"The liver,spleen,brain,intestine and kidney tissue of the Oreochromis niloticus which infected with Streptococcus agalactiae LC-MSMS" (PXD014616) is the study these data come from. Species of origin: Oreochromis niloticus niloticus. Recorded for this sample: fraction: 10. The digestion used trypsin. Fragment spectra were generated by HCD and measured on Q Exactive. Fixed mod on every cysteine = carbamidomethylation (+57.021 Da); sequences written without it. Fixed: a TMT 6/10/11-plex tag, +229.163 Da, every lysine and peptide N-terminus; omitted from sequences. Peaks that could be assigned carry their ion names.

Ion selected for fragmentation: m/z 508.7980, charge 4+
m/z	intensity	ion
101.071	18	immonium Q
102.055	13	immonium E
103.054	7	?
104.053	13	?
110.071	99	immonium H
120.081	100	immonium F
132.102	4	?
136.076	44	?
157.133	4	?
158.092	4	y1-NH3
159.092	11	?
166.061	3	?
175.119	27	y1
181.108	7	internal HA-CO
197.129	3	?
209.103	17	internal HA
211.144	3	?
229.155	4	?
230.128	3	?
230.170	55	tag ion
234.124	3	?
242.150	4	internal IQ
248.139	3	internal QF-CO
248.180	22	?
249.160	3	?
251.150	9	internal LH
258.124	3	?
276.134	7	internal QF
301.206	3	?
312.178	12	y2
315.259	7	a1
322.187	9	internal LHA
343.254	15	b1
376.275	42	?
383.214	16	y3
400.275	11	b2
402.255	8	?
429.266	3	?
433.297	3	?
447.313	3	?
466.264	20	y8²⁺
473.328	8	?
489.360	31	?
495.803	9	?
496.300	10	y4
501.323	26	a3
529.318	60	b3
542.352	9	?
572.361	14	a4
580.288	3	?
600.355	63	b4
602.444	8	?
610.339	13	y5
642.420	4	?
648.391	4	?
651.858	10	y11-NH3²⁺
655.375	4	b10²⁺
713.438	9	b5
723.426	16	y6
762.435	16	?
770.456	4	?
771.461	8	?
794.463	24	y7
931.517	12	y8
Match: IGEAIQFLHAINIAHR [almost certain]
Modified residues: only the fixed ones
Intensity explained: 71%
Backbone bonds with an ion: 13 of 15
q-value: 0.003
Specificity: one end was not made by the enzyme